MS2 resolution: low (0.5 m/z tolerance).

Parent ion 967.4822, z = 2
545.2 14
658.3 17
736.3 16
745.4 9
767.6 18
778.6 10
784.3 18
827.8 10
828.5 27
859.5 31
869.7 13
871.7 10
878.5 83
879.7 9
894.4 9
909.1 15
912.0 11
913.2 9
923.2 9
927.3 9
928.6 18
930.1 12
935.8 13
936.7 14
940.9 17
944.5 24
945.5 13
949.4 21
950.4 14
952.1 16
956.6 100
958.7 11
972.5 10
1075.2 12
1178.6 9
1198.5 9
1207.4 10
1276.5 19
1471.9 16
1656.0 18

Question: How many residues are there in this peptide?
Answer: Number of residues: 15.

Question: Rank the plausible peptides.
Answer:
* (tmt)-SIDISNLPEC(cam)LGNLC(cam): near certain, 99%

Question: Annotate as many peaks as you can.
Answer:
545.2 → b3
658.3 → b4
736.3 → y6
745.4 → b5
859.5 → b6
944.5 → a7 or y8-H2O
958.7 → precursor-H2O++
972.5 → b7
1198.5 → b9
1276.5 → y11
1471.9 → b11

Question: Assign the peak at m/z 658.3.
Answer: Assignment for m/z 658.3: b4, i.e. the first 4 residues (SIDI), charge 1+.